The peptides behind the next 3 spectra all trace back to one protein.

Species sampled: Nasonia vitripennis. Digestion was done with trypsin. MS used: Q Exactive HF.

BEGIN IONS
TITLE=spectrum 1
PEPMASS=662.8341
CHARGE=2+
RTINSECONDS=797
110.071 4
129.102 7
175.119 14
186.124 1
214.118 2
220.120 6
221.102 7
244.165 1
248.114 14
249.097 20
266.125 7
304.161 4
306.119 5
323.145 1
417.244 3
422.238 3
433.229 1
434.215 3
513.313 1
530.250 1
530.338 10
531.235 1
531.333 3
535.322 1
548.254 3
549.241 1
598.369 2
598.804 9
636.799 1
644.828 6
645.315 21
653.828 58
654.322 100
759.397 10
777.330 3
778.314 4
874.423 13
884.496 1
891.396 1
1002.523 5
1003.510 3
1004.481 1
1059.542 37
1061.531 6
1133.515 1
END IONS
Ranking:
* QHGKDNDLIER, firm, 99%
Fragment matches: 175.119 = y1 | 304.161 = y2 | 417.244 = y3 | 759.397 = y6 | 874.423 = y7 | 1002.523 = y8 | 1059.542 = y9 | 598.804 = y10(2+) | 266.125 = b2 | 323.145 = b3 | 248.114 = b2-18 | 249.097 = b2-17 | 306.119 = b3-17 | 433.229 = b4-18 | 434.215 = b4-17 | 548.254 = b5-18 | 549.241 = b5-17 | 777.330 = b7-18 | 778.314 = b7-17 | 891.396 = b8-17 | 1004.481 = b9-17 | 1133.515 = b10-17 | 653.828 = precursor-18(2+) | 654.322 = precursor-17(2+) | 186.124 = internal GK | 110.071 = immonium H

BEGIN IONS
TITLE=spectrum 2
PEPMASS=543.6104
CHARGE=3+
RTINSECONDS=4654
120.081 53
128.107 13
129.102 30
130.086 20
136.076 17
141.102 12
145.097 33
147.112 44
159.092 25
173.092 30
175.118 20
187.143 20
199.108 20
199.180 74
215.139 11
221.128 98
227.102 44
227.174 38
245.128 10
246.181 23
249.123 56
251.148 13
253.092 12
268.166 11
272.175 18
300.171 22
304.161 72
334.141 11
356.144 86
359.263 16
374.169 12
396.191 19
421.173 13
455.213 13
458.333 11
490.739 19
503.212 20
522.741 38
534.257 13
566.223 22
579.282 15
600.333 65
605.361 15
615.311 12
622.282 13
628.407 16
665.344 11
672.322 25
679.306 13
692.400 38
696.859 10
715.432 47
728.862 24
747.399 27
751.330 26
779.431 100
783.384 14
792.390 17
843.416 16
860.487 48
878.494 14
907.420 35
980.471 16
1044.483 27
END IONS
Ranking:
* ATLWLHDLLM(ox)DER, firm, 99%
Fragment matches: 175.118 = y1 | 304.161 = y2 | 566.223 = y4 | 679.306 = y5 | 792.390 = y6 | 907.420 = y7 | 1044.483 = y8 | 522.741 = y8(2+) | 579.282 = y9(2+) | 672.322 = y10(2+) | 728.862 = y11(2+) | 173.092 = b2 | 615.311 = y5-64 | 843.416 = y7-64 | 980.471 = y8-64 | 490.739 = y8-64(2+) | 268.166 = b3-18 | 145.097 = a2 | 159.092 = immonium W

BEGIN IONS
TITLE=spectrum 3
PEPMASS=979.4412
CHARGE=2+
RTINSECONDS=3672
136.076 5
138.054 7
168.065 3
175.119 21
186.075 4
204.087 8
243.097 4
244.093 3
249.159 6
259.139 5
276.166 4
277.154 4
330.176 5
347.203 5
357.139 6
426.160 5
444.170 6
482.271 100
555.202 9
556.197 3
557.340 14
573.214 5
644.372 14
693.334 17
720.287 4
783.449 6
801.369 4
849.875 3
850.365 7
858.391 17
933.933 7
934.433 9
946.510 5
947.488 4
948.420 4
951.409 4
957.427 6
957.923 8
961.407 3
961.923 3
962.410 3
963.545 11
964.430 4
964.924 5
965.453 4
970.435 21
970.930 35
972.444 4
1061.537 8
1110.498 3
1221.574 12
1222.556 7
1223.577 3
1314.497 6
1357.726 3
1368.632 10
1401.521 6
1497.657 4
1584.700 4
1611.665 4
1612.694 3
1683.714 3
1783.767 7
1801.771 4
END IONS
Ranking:
* (ac)-AENSEFC(cam)DYRSPLATR, firm, 99%
Fragment matches: 175.119 = y1 | 276.166 = y2 | 347.203 = y3 | 557.340 = y5 | 644.372 = y6 | 482.271 = y8(2+) | 693.334 = y11(2+) | 801.369 = y13(2+) | 858.391 = y14(2+) | 243.097 = b2 | 357.139 = b3 | 444.170 = b4 | 573.214 = b5 | 720.287 = b6 | 1314.497 = b10 | 1401.521 = b11 | 1611.665 = b13 | 1783.767 = b15 | 259.139 = y2-17 | 330.176 = y3-17 | 783.449 = y7-17 | 946.510 = y8-17 | 1061.537 = y9-17 | 1221.574 = y10-17 | 1368.632 = y11-17 | 1584.700 = y13-17 | 849.875 = y14-17(2+) | 426.160 = b4-18 | 555.202 = b5-18 | 970.435 = precursor-18(2+) | 970.930 = precursor-17(2+) | 244.093 = internal EN | 136.076 = immonium Y

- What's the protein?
  Adenylosuccinate lyase (100124133, A0A7M7LMV5).

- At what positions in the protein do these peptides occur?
  AENSEFCDYRSPLATR (2-17), ATLWLHDLLMDER (169-181), QHGKDNDLIER (413-423).

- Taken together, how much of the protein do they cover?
  A total of 40 of 481 residues (8%).